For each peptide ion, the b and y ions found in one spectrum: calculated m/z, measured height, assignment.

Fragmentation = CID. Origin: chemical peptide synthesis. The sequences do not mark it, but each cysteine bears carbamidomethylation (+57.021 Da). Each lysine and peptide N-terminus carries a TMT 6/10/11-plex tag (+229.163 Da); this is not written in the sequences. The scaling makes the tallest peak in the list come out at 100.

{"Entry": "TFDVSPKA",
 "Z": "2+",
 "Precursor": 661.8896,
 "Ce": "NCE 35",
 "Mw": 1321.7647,
 "ms2": {"316.202": [1, "y4++"], "331.218": [10, "b1"], "447.313": [2, "y2"], "478.286": [6, "b2"], "496.784": [5, "y7++"], "544.366": [46, "y3"], "593.313": [100, "b3"], "617.366": [29, "b7++"], "631.398": [38, "y4"], "692.382": [15, "b4"], "730.466": [72, "y5"], "779.414": [22, "b5"], "845.493": [10, "y6"], "992.561": [16, "y7"]}}

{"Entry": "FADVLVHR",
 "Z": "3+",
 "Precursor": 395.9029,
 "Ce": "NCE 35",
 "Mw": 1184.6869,
 "ms2": {"156.593": [4, "y2++"], "175.119": [8, "y1"], "206.127": [11, "y3++"], "262.669": [26, "y4++"], "312.178": [100, "y2"], "369.716": [1, "y6++"], "377.239": [1, "b1"], "411.246": [88, "y3"], "448.276": [5, "b2"], "506.295": [9, "b7++"], "524.330": [29, "y4"], "563.303": [66, "b3"], "662.371": [66, "b4"], "775.455": [18, "b5"], "874.524": [3, "b6"]}}

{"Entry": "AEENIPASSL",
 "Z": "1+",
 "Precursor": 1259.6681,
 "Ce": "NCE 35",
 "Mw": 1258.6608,
 "ms2": {"430.250": [7, "b2"], "474.256": [2, "y5"], "559.292": [14, "b3"], "673.335": [71, "b4"], "786.419": [100, "b5"], "883.472": [4, "b6"], "954.509": [12, "b7"], "1041.541": [13, "b8"], "1128.573": [8, "b9"]}}

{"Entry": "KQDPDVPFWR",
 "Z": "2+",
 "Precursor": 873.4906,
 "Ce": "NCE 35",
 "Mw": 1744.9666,
 "ms2": {"521.800": [2, "b5++"], "587.428": [4, "b1"], "605.319": [9, "y4"], "693.395": [1, "b8++"], "704.388": [77, "y5"], "715.487": [3, "b2"], "786.435": [1, "b9++"], "830.514": [100, "b3"], "916.468": [60, "y7"], "1042.593": [54, "b5"], "1141.662": [6, "b6"], "1159.553": [1, "y9"], "1571.862": [1, "b9"]}}

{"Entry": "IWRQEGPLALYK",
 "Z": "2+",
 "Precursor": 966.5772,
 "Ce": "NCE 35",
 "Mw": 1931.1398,
 "ms2": {"376.276": [30, "y1"], "539.339": [40, "y2"], "640.869": [20, "b9++"], "652.423": [30, "y3"], "685.435": [20, "b3"], "697.411": [10, "b10++"], "723.460": [30, "y4"], "778.943": [20, "b11++"], "795.454": [20, "y11++"], "813.493": [10, "b4"], "933.597": [20, "y6"], "942.536": [90, "b5"], "990.619": [100, "y7"], "999.557": [10, "b6"], "1119.661": [10, "y8"], "1209.694": [20, "b8"], "1247.720": [10, "y9"], "1280.731": [30, "b9"], "1393.815": [40, "b10"], "1556.879": [50, "b11"], "1589.900": [10, "y11"]}}